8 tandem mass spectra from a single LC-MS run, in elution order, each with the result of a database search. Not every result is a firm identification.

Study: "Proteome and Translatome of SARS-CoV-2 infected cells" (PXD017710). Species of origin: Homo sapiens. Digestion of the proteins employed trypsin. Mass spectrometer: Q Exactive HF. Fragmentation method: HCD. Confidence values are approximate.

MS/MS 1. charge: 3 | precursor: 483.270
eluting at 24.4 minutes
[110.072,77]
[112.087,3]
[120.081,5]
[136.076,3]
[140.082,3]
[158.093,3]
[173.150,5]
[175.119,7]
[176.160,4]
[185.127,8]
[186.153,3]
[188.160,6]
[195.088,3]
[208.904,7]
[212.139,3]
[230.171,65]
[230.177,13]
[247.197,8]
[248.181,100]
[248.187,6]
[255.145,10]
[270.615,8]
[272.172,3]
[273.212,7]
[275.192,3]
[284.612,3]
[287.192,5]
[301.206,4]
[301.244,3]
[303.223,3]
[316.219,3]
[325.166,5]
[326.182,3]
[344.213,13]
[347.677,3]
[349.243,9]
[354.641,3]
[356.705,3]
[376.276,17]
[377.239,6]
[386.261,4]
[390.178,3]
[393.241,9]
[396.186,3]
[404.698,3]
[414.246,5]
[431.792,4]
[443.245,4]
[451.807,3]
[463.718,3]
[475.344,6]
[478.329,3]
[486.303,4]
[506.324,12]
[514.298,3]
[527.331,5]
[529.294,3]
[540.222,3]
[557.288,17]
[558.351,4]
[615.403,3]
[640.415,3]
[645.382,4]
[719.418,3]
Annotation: [(175.12, "y1"), (272.17, "y2"), (414.25, "y4"), (527.33, "y5"), (640.42, "y6"), (287.19, "b1"), (443.25, "b3"), (557.29, "b4"), (347.68, "b5²⁺"), (404.70, "b6²⁺"), (158.09, "y1-NH3"), (255.15, "y2-NH3"), (326.18, "y3-NH3"), (396.19, "b6-NH3²⁺"), (529.29, "a4"), (110.07, "immonium H"), (112.09, "immonium R-NH3"), (230.17, "intact tag")]
Matches:
* [+229.1629]-GS[-18.0106]SNHNLLAAPR (confidence 45%)
* [+229.1629]-GSS[-18.0106]NHNLLAAPR (confidence 45%)
Positional isomers that this scan does not fully resolve.
Protein's organism: Homo sapiens

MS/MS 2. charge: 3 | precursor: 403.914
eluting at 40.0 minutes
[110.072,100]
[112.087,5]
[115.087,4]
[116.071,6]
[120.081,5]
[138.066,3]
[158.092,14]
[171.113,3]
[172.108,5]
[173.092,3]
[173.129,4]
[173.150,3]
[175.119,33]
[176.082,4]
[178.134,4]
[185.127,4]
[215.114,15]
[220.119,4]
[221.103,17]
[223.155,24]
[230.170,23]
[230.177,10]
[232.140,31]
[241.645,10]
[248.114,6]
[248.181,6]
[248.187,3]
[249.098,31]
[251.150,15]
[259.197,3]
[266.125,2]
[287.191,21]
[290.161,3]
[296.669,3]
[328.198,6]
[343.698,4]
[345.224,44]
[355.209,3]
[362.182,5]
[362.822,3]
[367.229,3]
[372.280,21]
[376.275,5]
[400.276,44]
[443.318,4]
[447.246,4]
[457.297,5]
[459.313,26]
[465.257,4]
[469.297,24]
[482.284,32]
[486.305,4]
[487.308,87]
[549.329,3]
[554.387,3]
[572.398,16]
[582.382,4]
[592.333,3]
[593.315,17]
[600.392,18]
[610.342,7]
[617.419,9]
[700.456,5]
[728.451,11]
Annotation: [(175.12, "y1"), (232.14, "y2"), (345.22, "y3"), (482.28, "y4"), (241.65, "y4²⁺"), (610.34, "y5"), (287.19, "b1"), (400.28, "b2"), (487.31, "b3"), (600.39, "b4"), (728.45, "b5"), (158.09, "y1-NH3"), (215.11, "y2-NH3"), (328.20, "y3-NH3"), (465.26, "y4-NH3"), (593.32, "y5-NH3"), (469.30, "b3-H2O"), (582.38, "b4-H2O"), (259.20, "a1"), (372.28, "a2"), (459.31, "a3"), (572.40, "a4"), (700.46, "a5"), (171.11, "internal-IG"), (223.16, "internal-HI-CO"), (251.15, "internal-HI"), (266.13, "internal-QH"), (110.07, "immonium H"), (112.09, "immonium R-NH3"), (230.17, "intact tag")]
Matches:
* [+229.1629]-GLSLQHIGR (confidence 99%)
Share of listed intensity explained: 78%
Protein's organism: Homo sapiens

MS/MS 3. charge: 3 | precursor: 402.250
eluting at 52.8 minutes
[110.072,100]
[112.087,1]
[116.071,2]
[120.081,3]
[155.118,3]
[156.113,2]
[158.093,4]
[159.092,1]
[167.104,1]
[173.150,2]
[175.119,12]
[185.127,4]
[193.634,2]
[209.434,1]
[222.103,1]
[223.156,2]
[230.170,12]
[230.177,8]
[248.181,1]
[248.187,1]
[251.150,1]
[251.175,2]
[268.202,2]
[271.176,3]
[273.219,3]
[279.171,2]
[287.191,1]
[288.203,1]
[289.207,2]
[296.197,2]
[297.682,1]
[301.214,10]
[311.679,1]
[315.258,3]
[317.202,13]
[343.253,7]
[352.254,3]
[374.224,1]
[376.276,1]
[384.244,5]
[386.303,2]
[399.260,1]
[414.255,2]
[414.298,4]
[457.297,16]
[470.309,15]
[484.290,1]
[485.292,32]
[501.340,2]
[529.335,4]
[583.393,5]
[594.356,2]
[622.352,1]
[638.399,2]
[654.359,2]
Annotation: [(175.12, "y1"), (288.20, "y2"), (470.31, "y4"), (583.39, "y5"), (317.20, "b1"), (414.26, "b2"), (485.29, "b3"), (622.35, "b4"), (311.68, "b4²⁺"), (158.09, "y1-NH3"), (271.18, "y2-NH3"), (289.21, "a1"), (457.30, "a3"), (594.36, "a4"), (223.16, "internal-HL-CO"), (251.15, "internal-HL"), (296.20, "internal-LS[-18.0106]L"), (110.07, "immonium H"), (112.09, "immonium R-NH3"), (230.17, "intact tag")]
Matches:
* [+229.1629]-SPAHLS[-18.0106]LIR (confidence 90%)
Share of listed intensity explained: 71%
Protein's organism: Homo sapiens

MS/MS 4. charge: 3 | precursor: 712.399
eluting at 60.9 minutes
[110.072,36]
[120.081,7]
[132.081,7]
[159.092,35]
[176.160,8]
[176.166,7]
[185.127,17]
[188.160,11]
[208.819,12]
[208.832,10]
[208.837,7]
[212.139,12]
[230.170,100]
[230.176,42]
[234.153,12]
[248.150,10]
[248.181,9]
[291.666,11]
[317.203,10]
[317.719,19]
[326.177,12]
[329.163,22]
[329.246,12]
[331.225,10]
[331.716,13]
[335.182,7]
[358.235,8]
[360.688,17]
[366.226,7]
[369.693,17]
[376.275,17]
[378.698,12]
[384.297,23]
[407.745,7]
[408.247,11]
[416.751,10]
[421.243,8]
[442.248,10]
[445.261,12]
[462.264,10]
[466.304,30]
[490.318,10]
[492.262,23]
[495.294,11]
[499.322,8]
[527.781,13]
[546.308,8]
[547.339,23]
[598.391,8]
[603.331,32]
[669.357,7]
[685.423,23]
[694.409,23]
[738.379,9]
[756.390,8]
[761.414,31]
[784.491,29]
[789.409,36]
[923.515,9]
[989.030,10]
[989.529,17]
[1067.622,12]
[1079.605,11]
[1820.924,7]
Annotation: [(376.28, "y1"), (490.32, "y2"), (547.34, "y3"), (358.24, "b1"), (495.29, "b2"), (248.15, "b2²⁺"), (291.67, "b3²⁺"), (669.36, "b4"), (335.18, "b4²⁺"), (756.39, "b5"), (378.70, "b5²⁺"), (326.18, "b4-H2O²⁺"), (738.38, "b5-H2O"), (369.69, "b5-H2O²⁺"), (110.07, "immonium H"), (230.17, "intact tag")]
Matches:
* [+229.1629]-QHSSSNMVIM[+15.9949]LIGNK[+229.1629] selected as M+2 (confidence 50%)
* [+229.1629]-QHSSSNM[+15.9949]VIMLIGNK[+229.1629] selected as M+2 (confidence 40%)
Positional isomers that this scan does not fully resolve.
Protein's organism: Homo sapiens

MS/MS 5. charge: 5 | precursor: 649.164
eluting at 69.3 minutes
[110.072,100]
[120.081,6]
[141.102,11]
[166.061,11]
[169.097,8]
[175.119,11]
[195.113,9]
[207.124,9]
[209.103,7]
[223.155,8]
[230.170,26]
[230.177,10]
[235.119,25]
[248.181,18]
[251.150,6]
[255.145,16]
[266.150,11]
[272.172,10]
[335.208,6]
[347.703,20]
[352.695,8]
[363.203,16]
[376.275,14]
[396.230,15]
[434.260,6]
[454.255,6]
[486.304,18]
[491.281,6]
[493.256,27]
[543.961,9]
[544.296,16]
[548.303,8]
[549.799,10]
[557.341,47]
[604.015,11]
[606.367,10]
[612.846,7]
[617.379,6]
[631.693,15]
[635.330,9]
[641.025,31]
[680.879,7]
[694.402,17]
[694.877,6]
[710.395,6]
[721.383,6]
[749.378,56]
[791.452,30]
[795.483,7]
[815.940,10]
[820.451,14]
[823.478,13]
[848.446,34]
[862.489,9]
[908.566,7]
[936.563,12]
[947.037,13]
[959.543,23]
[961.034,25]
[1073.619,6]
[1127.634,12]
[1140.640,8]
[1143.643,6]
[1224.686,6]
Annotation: [(175.12, "y1"), (272.17, "y2"), (486.30, "y4"), (557.34, "y5"), (694.40, "y6"), (347.70, "y6²⁺"), (791.45, "y7"), (396.23, "y7²⁺"), (862.49, "y8"), (959.54, "y9"), (1127.63, "y11"), (1224.69, "y12"), (612.85, "y12²⁺"), (434.26, "b2"), (491.28, "b3"), (548.30, "b4"), (635.33, "b5"), (749.38, "b6"), (848.45, "b7"), (493.26, "b8²⁺"), (549.80, "b9²⁺"), (961.03, "b16²⁺"), (641.03, "b16³⁺"), (255.15, "y2-NH3"), (721.38, "a6"), (820.45, "a7"), (141.10, "internal-PA-CO"), (169.10, "internal-PA"), (195.11, "internal-PP"), (207.12, "internal-PH-CO"), (209.10, "internal-HA"), (223.16, "internal-HI-CO"), (235.12, "internal-PH"), (251.15, "internal-HI"), (266.15, "internal-PPA"), (363.20, "internal-PPPA"), (110.07, "immonium H"), (120.08, "immonium F"), (230.17, "intact tag")]
Matches:
* [+229.1629]-GFGGSNVHIILRPNTQPPPAPAPHATLPR (confidence 99%)
Share of listed intensity explained: 75%
Protein's organism: Homo sapiens

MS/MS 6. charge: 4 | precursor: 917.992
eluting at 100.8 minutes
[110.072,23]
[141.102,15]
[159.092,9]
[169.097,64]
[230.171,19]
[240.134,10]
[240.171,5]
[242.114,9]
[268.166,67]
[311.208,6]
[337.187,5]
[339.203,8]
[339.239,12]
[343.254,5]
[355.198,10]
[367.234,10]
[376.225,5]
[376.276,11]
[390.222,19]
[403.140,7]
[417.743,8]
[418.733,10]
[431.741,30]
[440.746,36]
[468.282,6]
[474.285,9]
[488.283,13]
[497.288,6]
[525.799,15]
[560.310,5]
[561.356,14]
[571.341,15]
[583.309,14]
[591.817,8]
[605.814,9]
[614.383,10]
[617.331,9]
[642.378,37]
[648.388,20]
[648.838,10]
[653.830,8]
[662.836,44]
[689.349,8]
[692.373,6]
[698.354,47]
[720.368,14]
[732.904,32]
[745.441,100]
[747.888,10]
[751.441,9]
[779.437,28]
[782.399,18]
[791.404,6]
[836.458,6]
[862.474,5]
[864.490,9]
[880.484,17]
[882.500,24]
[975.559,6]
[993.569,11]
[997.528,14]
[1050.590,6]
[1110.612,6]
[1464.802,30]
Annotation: [(376.28, "y1"), (561.36, "y3"), (648.39, "y4"), (745.44, "y5"), (882.50, "y6"), (997.53, "y7"), (1110.61, "y8"), (1464.80, "y12"), (732.90, "y12²⁺"), (343.25, "b1"), (571.34, "b3"), (642.38, "b4"), (779.44, "b5"), (390.22, "b5²⁺"), (880.48, "b6"), (440.75, "b6²⁺"), (993.57, "b7"), (497.29, "b7²⁺"), (1050.59, "b8"), (525.80, "b8²⁺"), (605.81, "b9²⁺"), (662.84, "b10²⁺"), (698.35, "b11²⁺"), (747.89, "b12²⁺"), (791.40, "b13²⁺"), (864.49, "y6-H2O"), (862.47, "b6-H2O"), (431.74, "b6-H2O²⁺"), (975.56, "b7-H2O"), (488.28, "b7-H2O²⁺"), (653.83, "b10-H2O²⁺"), (689.35, "b11-H2O²⁺"), (782.40, "b13-H2O²⁺"), (614.38, "a4"), (751.44, "a5"), (141.10, "internal-AP-CO"), (169.10, "internal-AP"), (240.13, "internal-APA"), (242.11, "internal-PGS"), (268.17, "internal-PAV"), (339.20, "internal-APAV"), (355.20, "internal-PGSL"), (367.23, "internal-PAVV"), (403.14, "internal-GC[+57.0215]NA"), (468.28, "internal-PGSLI"), (583.31, "internal-PGSLID"), (110.07, "immonium H"), (159.09, "immonium W"), (230.17, "intact tag")]
Matches:
* [+229.1629]-INNAHTIGC[+57.0215]NAVSWAPAVVPGSLIDHPSGQK[+229.1629] (confidence 99%)
Share of listed intensity explained: 89%
Protein's organism: Homo sapiens

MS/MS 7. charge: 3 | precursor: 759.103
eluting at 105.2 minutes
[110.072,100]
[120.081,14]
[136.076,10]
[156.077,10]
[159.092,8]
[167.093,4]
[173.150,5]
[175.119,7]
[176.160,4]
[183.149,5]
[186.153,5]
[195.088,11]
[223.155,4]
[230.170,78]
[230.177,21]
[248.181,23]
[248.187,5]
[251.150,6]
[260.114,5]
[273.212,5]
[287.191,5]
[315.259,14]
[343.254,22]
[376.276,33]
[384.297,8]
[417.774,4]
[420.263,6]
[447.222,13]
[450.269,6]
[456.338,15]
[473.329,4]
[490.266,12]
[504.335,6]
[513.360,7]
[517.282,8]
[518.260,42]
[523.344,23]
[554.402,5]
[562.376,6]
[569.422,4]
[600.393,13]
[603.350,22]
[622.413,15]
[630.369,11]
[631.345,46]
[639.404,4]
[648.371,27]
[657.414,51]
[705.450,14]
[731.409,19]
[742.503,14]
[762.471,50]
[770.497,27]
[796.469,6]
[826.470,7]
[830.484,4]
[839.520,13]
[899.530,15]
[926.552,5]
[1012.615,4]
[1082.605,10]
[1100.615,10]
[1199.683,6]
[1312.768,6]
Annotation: [(376.28, "y1"), (523.34, "y2"), (622.41, "y3"), (826.47, "y5"), (343.25, "b1"), (456.34, "b2"), (513.36, "b3"), (600.39, "b4"), (657.41, "b5"), (770.50, "b6"), (839.52, "b7"), (926.55, "b8"), (1100.62, "b10"), (1199.68, "b11"), (1312.77, "b12"), (705.45, "y4-CH4SO"), (762.47, "y5-CH4SO"), (899.53, "y6-CH4SO"), (1012.62, "y7-CH4SO"), (639.40, "b5-H2O"), (1082.61, "b10-H2O"), (315.26, "a1"), (742.50, "a6"), (167.09, "internal-HG-CO"), (195.09, "internal-HG"), (223.16, "internal-LH-CO"), (251.15, "internal-LH"), (110.07, "immonium H"), (120.08, "immonium F"), (230.17, "intact tag")]
Matches:
* [+229.1629]-ILGSGIS[-18.0106]SSSVLHGM[+15.9949]VFK[+229.1629] (confidence 75%)
* [+229.1629]-ILGSGISS[-18.0106]SSVLHGM[+15.9949]VFK[+229.1629] (confidence 5%)
Positional isomers that this scan does not fully resolve.

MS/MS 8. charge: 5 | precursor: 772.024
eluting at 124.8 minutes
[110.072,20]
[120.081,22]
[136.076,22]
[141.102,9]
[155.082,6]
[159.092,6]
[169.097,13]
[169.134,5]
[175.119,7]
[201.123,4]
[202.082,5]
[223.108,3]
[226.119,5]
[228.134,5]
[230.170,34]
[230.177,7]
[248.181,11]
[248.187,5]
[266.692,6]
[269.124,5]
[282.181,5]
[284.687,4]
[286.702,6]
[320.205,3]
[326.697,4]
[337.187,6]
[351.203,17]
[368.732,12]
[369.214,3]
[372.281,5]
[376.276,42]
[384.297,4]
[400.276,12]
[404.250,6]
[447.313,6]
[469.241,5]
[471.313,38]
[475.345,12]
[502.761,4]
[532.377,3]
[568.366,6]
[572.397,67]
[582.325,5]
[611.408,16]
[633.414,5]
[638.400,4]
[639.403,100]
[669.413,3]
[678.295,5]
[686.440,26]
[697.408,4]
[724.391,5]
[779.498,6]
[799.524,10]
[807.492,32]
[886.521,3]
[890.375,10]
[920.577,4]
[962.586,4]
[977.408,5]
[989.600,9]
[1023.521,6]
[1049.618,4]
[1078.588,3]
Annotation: [(376.28, "y1"), (475.35, "y2"), (572.40, "y3"), (286.70, "y3²⁺"), (686.44, "y4"), (799.52, "y5"), (962.59, "y6"), (1049.62, "y7"), (400.28, "b2"), (471.31, "b3"), (568.37, "b4"), (639.40, "b5"), (807.49, "b7"), (920.58, "b8"), (669.41, "y4-NH3"), (989.60, "b9-H2O"), (372.28, "a2"), (611.41, "a5"), (779.50, "a7"), (141.10, "internal-AP-CO"), (155.08, "internal-PG"), (169.10, "internal-AP"), (201.12, "internal-LS"), (202.08, "internal-SN"), (226.12, "internal-PQ"), (228.13, "internal-NL"), (282.18, "internal-IAP"), (337.19, "internal-APAP"), (369.21, "internal-PALS"), (469.24, "internal-PGLSN"), (582.33, "internal-PGLSNL"), (678.30, "internal-PQNNHS"), (110.07, "immonium H"), (136.08, "immonium Y"), (230.17, "intact tag")]
Matches:
* [+229.1629]-GIAPAPALSVSPQNNHSPDPGLSNLAASYLNPVK[+229.1629] selected as M+1 (confidence 90%)
Share of listed intensity explained: 75%
Protein's organism: Homo sapiens